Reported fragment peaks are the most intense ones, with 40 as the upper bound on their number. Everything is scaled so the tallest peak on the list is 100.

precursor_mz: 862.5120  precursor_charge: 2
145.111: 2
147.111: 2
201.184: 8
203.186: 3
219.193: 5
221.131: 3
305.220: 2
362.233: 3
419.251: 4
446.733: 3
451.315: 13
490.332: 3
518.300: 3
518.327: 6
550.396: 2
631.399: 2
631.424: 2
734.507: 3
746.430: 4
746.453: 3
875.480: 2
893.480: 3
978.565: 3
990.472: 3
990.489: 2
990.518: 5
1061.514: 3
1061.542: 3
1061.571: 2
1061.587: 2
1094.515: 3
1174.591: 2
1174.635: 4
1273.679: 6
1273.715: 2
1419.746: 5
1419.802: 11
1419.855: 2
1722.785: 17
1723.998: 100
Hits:
1. [iTRAQ8plex]-GGVIDEDALVK[iTRAQ8plex] (confidence 99%)
Molecular formula: C62[13C]14H130N18[15N]2O24
Backbone bonds with an ion: 10 of 10
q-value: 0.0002
Neutral mass: 1723.009 Da
Residues whose order the peaks leave open: none
Marked peaks: y1 451.32 | y2 550.40 | y4 734.51 | y6 978.57 | b1 362.23 | b2 419.25 | b3 518.33 | b4 631.40 | b5 746.43 | b6 875.48 | b7 990.52 | b8 1061.54 | b9 1174.64 | b10 1273.68 | a3 490.33 | precursor 1724.00

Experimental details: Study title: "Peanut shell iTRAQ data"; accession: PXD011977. The sample was sourced from Arachis hypogaea. Sample details: run type: fraction series; material: shell; extract: high-pH reversed-phase peptide fraction; itraq channels: mixed treatment conditions. The peptides result from digestion with trypsin. The spectra were recorded on TripleTOF 5600.